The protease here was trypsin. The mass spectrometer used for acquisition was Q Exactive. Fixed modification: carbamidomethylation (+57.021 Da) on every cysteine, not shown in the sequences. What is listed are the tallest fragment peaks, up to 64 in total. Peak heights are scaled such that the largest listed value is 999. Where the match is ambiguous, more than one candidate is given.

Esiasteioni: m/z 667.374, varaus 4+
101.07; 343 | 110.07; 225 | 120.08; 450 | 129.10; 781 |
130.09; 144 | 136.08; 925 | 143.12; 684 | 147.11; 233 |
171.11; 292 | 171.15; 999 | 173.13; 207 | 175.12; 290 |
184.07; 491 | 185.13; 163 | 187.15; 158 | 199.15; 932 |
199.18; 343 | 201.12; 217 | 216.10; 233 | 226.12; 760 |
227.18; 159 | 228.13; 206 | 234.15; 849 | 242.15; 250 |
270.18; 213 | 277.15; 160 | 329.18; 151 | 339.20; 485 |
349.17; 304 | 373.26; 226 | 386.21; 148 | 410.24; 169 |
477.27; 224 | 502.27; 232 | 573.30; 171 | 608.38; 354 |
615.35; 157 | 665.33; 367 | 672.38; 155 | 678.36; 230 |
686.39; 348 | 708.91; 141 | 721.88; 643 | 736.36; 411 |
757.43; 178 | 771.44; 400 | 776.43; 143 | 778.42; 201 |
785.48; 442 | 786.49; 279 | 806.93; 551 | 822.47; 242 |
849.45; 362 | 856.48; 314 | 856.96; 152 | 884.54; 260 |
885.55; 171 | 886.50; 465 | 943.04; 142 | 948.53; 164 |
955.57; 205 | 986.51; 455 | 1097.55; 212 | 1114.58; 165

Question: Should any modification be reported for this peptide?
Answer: Negative.

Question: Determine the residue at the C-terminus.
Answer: Residue: lysine (K).

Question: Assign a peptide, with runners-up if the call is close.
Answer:
#1 VVAPQLYLAVGISGAIQHLAGMKDSK [0.99]

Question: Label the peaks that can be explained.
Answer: 171.15: a2, 199.15: b2, 136.08: Imm-Y, 234.15: y2, 129.10: y1-18, 226.12: int(PQ), 143.12: int(VA-28), 721.88: y14^2, 806.93: y16^2, 339.20: int(PQL), 986.51: y9, 736.36: y7, 771.44: b7, 665.33: y6, 849.45: y8, 608.38: b6, 686.39: int(PQLYLA), 101.07: Imm-Q, 856.48: y25^3, 349.17: y3, 171.11: int(VA), 884.54: b8, 242.15: int(QL), 147.11: y1, 216.10: int(SGA), 502.27: int(PQLY), 678.36: y13^2, 110.07: Imm-H, 477.27: y4, 201.12: int(IS), 270.18: b3, 1097.55: y10-17, 173.13: int(IS-28), 228.13: int(AVG), 955.57: b9, 778.42: y15^2, 410.24: int(APQL), 1114.58: y10, 948.53: y19^2, 185.13: int(LA), 277.15: int(LY), 615.35: int(PQLYL), 329.18: int(ISGA), 130.09: y1-17